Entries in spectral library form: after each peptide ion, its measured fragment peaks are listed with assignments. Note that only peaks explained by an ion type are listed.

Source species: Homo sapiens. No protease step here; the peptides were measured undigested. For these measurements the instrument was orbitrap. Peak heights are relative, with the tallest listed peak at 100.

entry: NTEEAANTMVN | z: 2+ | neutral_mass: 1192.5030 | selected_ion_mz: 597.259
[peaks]
(962.384,3) <b9+>, (945.365,9) <b9-NH3+>, (944.378,5) <b9-H2O+>,
(831.350,44) <b8+>, (814.329,20) <b8-NH3+>, (813.337,16) <b8-H2O+>,
(730.303,7) <b7+>, (713.274,2) <b7-NH3+>, (616.258,13) <b6+>,
(599.235,5) <b6-NH3+>, (545.221,8) <b5+>, (527.211,4) <b5-H2O+>,
(474.184,8) <b4+>, (457.156,1) <b4-NH3+>, (456.172,1) <b4-H2O+>,
(446.206,3) <y4-H2O+>, (431.179,23) <internal-TEEA>, (360.142,2) <internal-TEE>,
(358.173,3) <internal-AANT>, (347.139,3) <internal-NTM>, (345.141,3) <b3+>,
(332.164,1) <internal-TMV>, (330.130,4) <internal-EEA>, (327.130,4) <b3-H2O+>,
(287.135,3) <internal-ANT>, (233.095,3) <internal-TM>, (232.129,36) <y2+>,
(231.116,3) <internal-MV>, (231.098,1) <internal-TE>, (215.103,8) <y2-NH3+>,
(205.101,2) <internal-TM-CO>, (203.121,3) <internal-MV-CO>, (198.087,4) <b2-H2O+>,
(188.103,7) <a2+>, (133.061,100) <y1+>, (104.053,38) <imm. M>,
(102.055,2) <imm. E>, (87.056,11) <a1+>
//
ID confidence: 99%

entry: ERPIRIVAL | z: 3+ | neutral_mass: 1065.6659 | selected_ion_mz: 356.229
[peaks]
(935.580,52) <b8+>, (907.584,100) <a8+>, (864.543,38) <b7+>,
(836.547,33) <a7+>, (652.390,15) <b5+>, (459.289,1) <b8-H2O++>,
(383.242,7) <b6++>, (318.186,1) <b5-NH3++>, (317.695,1) <b5-H2O++>,
(286.151,2) <b2+>, (269.125,3) <b2-NH3+>, (203.139,3) <y2+>,
(132.102,21) <y1+>, (86.097,51) <imm. L/I>
//
ID confidence: 99%